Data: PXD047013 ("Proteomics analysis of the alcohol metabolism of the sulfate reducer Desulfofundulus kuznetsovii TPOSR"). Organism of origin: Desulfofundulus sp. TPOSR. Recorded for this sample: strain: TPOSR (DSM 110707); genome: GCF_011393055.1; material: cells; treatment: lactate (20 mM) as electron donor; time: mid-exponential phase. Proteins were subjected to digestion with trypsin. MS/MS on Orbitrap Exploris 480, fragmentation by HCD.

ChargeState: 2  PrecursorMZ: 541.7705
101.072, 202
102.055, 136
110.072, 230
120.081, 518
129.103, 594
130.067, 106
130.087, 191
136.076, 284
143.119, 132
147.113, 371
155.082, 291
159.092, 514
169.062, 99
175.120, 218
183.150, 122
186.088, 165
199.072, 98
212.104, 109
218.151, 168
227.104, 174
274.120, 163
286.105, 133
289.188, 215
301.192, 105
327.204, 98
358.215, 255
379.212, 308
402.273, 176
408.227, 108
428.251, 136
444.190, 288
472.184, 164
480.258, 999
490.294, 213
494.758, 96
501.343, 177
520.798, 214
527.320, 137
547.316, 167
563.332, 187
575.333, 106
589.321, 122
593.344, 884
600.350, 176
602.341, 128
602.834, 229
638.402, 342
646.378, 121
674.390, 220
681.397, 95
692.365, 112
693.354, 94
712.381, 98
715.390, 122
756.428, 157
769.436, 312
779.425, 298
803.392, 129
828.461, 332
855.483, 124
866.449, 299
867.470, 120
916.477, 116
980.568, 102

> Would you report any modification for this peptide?
No, there is none to report.

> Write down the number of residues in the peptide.
It has 9 residues.

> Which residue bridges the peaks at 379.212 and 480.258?
Gap of 101.046 observed, consistent with residue mass 101.048 for threonine (T).

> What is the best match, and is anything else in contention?
ESSWLTFGR
Assignment confidence: 99%

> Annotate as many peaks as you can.
mz,ion
480.258,y4
593.344,y5
120.081,imm. F
159.092,imm. W
379.212,y3
866.449,y7
779.425,y6
175.120,y1
472.184,b4-H2O
102.055,a1
286.105,b3-H2O
575.333,y5-H2O
199.072,b2-H2O

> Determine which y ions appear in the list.
y1, y3, y4, y5, y6 and y7.

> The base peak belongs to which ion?
The m/z 480.258 peak is y4, meaning the last 4 residues (TFGR), charge 1+.

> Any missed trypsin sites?
No site was missed.